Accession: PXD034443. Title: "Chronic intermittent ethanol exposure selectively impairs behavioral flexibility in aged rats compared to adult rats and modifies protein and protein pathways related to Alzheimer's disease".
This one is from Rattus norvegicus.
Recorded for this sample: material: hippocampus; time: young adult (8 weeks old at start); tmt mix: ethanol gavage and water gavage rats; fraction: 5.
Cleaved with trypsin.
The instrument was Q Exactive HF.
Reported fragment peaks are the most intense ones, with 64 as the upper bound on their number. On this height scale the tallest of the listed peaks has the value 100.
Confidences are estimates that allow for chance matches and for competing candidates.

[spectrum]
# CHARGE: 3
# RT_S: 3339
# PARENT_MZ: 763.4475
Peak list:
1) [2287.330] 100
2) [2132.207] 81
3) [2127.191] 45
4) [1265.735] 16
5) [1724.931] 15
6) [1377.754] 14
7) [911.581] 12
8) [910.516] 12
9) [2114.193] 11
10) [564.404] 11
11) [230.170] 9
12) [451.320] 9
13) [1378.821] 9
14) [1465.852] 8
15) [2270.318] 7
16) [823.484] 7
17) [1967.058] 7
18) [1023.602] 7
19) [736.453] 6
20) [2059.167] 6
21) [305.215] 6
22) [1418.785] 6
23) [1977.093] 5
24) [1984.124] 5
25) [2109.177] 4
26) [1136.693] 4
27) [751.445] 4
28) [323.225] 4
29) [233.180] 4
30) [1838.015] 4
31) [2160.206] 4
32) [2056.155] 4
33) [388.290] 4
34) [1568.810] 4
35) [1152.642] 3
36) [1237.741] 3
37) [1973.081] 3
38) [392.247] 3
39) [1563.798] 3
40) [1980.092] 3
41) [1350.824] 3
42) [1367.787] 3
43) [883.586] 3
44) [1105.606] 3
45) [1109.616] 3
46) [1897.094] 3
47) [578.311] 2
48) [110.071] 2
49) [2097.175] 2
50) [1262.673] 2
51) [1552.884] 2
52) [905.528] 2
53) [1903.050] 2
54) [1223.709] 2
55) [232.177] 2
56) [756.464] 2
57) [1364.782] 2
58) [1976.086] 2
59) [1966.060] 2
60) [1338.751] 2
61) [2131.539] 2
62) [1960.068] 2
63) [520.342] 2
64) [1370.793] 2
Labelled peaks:
ion	m/z
b6	1265.735
b11	1724.931
y10	1377.754
b3	911.581
y6	910.516
y2	564.404
y1	451.320
b7	1378.821
b8	1465.852
y5	823.484
y7	1023.602
y4	736.453
intact tag	305.215
b5	1136.693
b12	1838.015
y8	1152.642
a6	1237.741
b1	392.247
a7	1350.824
a3	883.586
y12	1897.094
b9	1552.884
y11^2	905.528
Best candidate: [TMTpro]-SSK[TMTpro]PQELSSGDLK[TMTpro] [0.99]
Modified residues: a TMTpro tag on the N-terminus, a TMTpro tag on K3 and a TMTpro tag on K13; Molecular formula: C81[13C]21H173N19[15N]6O32; Matched intensity: 31%; Observed mass: 2287.321 Da